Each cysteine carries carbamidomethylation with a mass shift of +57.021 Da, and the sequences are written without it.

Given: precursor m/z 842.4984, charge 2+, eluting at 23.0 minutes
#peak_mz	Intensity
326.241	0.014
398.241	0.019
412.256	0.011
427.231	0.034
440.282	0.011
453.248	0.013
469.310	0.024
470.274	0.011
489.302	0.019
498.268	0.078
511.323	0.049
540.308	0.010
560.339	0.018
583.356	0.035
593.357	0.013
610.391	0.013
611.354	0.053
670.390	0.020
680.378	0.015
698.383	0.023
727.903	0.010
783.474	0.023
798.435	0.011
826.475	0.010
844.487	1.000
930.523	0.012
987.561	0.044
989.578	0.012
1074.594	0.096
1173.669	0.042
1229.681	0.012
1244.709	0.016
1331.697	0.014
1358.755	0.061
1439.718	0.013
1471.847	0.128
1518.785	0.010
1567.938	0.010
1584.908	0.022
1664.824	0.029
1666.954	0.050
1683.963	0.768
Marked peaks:
326.24 b3
398.24 internal LNAV
412.26 internal ILNA
427.23 internal SNPK
440.28 b4
469.31 y4
511.32 b5
583.36 y5
593.36 b6-NH3
610.39 b6
670.39 y6
727.90 y14-NH3^2
783.47 y7
930.52 y8
987.56 y9
1074.59 y10
1173.67 y11
1244.71 y12
1358.76 y13
1471.85 y14
1584.91 y15
Best hit: VILNAVSGFLSNPKPK (confident)
Mods: none
Molecular formula: C78H130N20O21
Intensity explained: 24%
Bond coverage: 12 of 15
Source protein: Torsin-1A (Tor1a, Q9ER39)
Organism: Mus musculus
Neutral mass: 1682.982 Da
Residues the ladder does not order: P13-K16

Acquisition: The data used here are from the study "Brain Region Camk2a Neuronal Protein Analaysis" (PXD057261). Biological source: Mus musculus. Sample details: extract: BONCAT-labelled protein enrichment (DBCO beads). The enzyme used for digestion was trypsin. Measurements were performed with timsTOF Pro as the instrument.